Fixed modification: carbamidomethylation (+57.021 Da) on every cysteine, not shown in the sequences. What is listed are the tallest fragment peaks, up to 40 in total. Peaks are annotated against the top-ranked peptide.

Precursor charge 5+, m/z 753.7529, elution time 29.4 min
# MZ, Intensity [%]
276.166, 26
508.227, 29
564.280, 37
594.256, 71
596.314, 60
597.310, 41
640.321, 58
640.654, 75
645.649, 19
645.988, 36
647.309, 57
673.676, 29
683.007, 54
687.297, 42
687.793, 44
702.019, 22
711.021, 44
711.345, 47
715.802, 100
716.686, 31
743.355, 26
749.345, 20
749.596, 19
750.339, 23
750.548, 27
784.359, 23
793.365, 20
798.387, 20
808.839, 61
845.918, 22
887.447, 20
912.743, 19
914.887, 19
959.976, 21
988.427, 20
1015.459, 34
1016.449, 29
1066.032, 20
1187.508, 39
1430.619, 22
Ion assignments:
647.309	y6
784.359	y7 +H
1015.459	y10 +GSS
508.227	y10++
1187.508	y12 +GD
594.256	y12++
687.297	y13++ +W
1430.619	y14 +G
715.802	y14++
808.839	y15++ +W
596.314	b6
711.345	b7 +D
845.918	b16++
564.280	b16+++
597.310	b17+++ +V
959.976	b18++ +E
640.321	b18+++
683.007	b19+++ +Q
716.686	b20+++ +T
914.887	y17-NH3++
1066.032	b20-NH3++
640.654	b18+++ iso1
687.793	y13++ iso1
Top candidate: LRGPGDDRRHEVGSSAVEQTWGWGDGSSHGSQAER picked at isotope +1
Match probability: 0.90
Not ruled out: nothing close
Theoretical neutral mass: 3762.7232 Da
Explained intensity: 71%
Backbone bonds with an ion: 13 of 34
Protein match: Apolipoprotein B receptor (APOBR, Q0VD83)
Protein positions: 81-115
Organism: Homo sapiens
Residues the ladder does not order: L1-D6, R8-A16, G24-D25, G26-S28, G30-R35

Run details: Organism(s): Homo sapiens. The sample: clinical group: rheumatoid arthritis; material: CD14+ monocytes; method: LC-MS/MS Q Exactive. Proteins were subjected to digestion with trypsin. Dissociation method: HCD.